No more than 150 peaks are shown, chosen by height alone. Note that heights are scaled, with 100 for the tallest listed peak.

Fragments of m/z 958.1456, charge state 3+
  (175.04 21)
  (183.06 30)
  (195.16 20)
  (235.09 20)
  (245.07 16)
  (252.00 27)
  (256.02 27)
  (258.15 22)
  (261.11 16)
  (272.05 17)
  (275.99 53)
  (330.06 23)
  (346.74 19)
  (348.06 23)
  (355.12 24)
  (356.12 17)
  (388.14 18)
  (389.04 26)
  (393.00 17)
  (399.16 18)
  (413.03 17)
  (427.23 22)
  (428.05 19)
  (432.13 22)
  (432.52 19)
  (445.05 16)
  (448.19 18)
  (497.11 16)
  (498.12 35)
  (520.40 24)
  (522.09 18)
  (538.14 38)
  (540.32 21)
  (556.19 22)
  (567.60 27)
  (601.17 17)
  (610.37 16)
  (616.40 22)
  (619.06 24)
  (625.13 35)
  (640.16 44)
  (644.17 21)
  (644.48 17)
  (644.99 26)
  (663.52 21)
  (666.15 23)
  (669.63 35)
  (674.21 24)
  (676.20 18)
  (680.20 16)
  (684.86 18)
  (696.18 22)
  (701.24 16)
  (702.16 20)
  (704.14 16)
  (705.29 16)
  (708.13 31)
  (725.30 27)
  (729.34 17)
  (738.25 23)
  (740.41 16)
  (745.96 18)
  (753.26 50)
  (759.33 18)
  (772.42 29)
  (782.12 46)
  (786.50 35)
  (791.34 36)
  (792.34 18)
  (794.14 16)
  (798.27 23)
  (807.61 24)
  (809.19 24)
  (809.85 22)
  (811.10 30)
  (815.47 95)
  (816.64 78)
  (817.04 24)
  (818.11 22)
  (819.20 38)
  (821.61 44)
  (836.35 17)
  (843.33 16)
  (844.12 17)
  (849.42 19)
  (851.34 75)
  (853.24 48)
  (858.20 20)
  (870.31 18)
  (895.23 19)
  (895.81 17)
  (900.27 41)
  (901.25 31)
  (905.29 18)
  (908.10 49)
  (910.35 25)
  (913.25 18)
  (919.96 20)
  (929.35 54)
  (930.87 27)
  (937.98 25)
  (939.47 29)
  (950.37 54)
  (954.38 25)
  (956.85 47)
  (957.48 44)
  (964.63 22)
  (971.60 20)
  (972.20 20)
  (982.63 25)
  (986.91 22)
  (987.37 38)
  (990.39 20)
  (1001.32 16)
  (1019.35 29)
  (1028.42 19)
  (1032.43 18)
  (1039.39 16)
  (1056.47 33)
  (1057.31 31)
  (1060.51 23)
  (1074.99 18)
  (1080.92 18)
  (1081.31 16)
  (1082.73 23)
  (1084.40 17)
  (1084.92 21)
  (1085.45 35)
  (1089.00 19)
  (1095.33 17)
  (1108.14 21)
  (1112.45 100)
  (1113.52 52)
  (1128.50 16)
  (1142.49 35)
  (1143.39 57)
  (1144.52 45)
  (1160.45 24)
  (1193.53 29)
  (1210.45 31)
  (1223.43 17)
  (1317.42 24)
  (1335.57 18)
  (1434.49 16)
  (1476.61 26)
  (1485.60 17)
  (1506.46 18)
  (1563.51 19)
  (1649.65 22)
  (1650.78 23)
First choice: GAFIHNIM(+15.99)PLISSPEHGTYFGLNGQR (prob. 99%)
PTMs: oxidation on M8
Elemental formula: C129H194N36O37S
Theoretical neutral mass: 2871.4126 Da
Precursor mass error: +0.8 ppm
Share of listed intensity explained: 20%
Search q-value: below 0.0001
Protein match: FeMo cofactor biosynthesis protein NifB (Tery_4133, Q10X83)
Residues: 257-282
Protein's organism: Trichodesmium erythraeum
Labelled peaks:
* 1112.45 = y10
* 1143.39 = b21²⁺
* 275.99 = b3
* 1113.52 = y10 13C
* 753.26 = b7
* 782.12 = y14²⁺
* 640.16 = b6
* 900.27 = b8
* 987.37 = y18²⁺
* 791.34 = y7
* 625.13 = y11²⁺
* 725.30 = a7
* 389.04 = b4
* 1476.61 = b14-H2O
* 954.38 = y8
* 1650.78 = y15 13C
* 1060.51 = y19²⁺
* 738.25 = y13²⁺
* 1649.65 = y15
* 644.17 = y6
* 175.04 = y1
* 792.34 = y7 13C

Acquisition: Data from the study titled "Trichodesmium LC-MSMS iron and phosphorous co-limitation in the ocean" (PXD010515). Organism of origin: Trichodesmium erythraeum IMS101. Conditions of this sample: strain: IMS101. Protein digestion was performed with trypsin. Source instrument: Orbitrap Fusion. Fragment m/z values are accurate only to about 0.5.